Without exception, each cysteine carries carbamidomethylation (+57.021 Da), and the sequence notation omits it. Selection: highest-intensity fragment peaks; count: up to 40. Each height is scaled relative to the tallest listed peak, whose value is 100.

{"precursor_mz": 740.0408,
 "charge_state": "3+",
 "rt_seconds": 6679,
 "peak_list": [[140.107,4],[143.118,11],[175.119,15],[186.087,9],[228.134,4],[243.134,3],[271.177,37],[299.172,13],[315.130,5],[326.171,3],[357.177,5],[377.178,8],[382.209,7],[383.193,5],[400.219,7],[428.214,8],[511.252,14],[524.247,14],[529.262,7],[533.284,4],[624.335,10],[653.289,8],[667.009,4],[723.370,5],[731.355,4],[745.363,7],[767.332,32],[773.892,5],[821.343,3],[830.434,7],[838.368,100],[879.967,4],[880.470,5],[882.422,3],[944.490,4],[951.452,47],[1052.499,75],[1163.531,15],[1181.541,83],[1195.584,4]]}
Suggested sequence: MAQEVLTHLK[+56.0262]EHPDAWTR, 0.35
Observed mass: 2217.101 Da
Annotation:
175.119 y1
533.284 y4
723.370 y11²⁺
745.363 y6
773.892 y12²⁺
830.434 y13²⁺
879.967 y14²⁺
880.470 y14²⁺ 13C
882.422 y7
944.490 y15²⁺
1195.584 y9

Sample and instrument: Species in the dataset: Escherichia coli and Homo sapiens. Experimental condition: strain: A549; material: cells; treatment: no fixation; dose: 1 mM labeling reagent; time: 30 min labeling; medium: Ham's F-12K with 10% FBS. Proteins were cut into peptides with trypsin. Instrument: Orbitrap Eclipse; fragmentation: HCD.